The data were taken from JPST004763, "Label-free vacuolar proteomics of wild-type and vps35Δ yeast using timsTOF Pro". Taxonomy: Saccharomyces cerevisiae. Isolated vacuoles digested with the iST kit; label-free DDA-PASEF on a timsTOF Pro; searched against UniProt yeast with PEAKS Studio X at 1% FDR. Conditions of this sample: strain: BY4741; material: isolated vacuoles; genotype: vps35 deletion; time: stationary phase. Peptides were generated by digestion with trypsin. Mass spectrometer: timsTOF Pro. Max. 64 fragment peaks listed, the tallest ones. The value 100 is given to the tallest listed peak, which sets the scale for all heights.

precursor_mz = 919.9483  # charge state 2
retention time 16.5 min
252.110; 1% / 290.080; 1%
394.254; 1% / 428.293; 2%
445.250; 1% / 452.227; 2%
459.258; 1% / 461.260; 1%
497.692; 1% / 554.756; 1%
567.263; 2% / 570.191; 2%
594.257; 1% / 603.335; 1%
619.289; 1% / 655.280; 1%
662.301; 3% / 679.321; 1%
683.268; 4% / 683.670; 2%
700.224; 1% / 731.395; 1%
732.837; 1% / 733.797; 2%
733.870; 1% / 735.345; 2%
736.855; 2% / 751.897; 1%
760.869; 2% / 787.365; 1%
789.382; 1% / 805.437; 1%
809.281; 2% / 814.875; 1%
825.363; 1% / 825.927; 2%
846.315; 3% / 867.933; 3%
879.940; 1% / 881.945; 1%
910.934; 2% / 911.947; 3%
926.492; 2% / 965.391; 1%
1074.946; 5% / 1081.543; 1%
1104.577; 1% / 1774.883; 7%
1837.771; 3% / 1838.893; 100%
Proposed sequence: [Acetyl]-M[Oxidation]EHNLSPLQQEVLDK (confidence 90%)
Calculated mass: 1837.8880 Da
Precursor error: -3.2 ppm
Matched intensity: 59%
Bonds covered: 5 of 14
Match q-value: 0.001
Taxon: Saccharomyces cerevisiae
Stretches of unproven order: M1-N4, L5-Q9, E11-V12, D14-K15
Peaks accounted for:
252.110; 1% none / 290.080; 1% none
394.254; 1% none / 428.293; 2% none
445.250; 1% none / 452.227; 2% none
459.258; 1% none / 461.260; 1% none
497.692; 1% none / 554.756; 1% b(9)^2
567.263; 2% none / 570.191; 2% b(4)
594.257; 1% none / 603.335; 1% y(5)
619.289; 1% none / 655.280; 1% none
662.301; 3% none / 679.321; 1% none
683.268; 4% none / 683.670; 2% none
700.224; 1% none / 731.395; 1% y(6)
732.837; 1% b(12)^2 / 733.797; 2% none
733.870; 1% none / 735.345; 2% none
736.855; 2% none / 751.897; 1% y(13)-H2O^2
760.869; 2% none / 787.365; 1% none
789.382; 1% b(13)^2 / 805.437; 1% none
809.281; 2% none / 814.875; 1% none
825.363; 1% none / 825.927; 2% none
846.315; 3% none / 867.933; 3% none
879.940; 1% none / 881.945; 1% none
910.934; 2% p-H2O^2 / 911.947; 3% none
926.492; 2% none / 965.391; 1% none
1074.946; 5% none / 1081.543; 1% none
1104.577; 1% none / 1774.883; 7% none
1837.771; 3% none / 1838.893; 100% p